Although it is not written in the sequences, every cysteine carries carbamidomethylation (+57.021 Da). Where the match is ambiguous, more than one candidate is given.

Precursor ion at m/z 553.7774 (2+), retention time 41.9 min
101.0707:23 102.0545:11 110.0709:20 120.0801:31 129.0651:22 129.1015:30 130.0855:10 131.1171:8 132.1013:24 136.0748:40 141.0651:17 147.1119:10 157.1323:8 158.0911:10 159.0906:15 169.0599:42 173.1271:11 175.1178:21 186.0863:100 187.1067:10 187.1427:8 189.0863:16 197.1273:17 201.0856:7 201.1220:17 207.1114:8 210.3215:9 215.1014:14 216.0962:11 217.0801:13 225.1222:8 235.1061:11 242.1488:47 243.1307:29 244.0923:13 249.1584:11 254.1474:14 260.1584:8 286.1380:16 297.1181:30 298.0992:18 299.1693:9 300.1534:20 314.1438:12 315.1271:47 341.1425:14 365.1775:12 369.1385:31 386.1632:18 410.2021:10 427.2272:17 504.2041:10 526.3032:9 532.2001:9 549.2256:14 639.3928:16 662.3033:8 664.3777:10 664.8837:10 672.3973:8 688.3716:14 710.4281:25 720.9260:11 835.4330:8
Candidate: ANEAYLQGQL
Posterior probability: 0.99
Not ruled out: none in contention
Modified residues: none
Precursor mass error: -0.1 ppm
Peptide ends: one end was not made by the enzyme
Order not shown by the fragments: A1-N2, Q7-G8
Assigned peaks:
| m/z | ion |
|---|---|
| 101.0707 | imm Q |
| 102.0545 | imm E |
| 132.1013 | y1 |
| 136.0748 | imm Y |
| 158.0911 | a2 |
| 169.0599 | b2-NH3 |
| 186.0863 | b2 |
| 242.1488 | y2-H2O |
| 243.1307 | y2-NH3 |
| 260.1584 | y2 |
| 297.1181 | b3-H2O |
| 298.0992 | b3-NH3 |
| 299.1693 | y3-H2O |
| 300.1534 | y3-NH3 |
| 314.1438 | int. QGQ |
| 315.1271 | b3 |
| 369.1385 | b4-NH3 |
| 386.1632 | b4 |
| 427.2272 | y4-H2O |
| 532.2001 | b5-NH3 |
| 549.2256 | b5 |
| 662.3033 | b6 |

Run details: Cleavage enzyme: trypsin. Recorded on Q Exactive HF-X.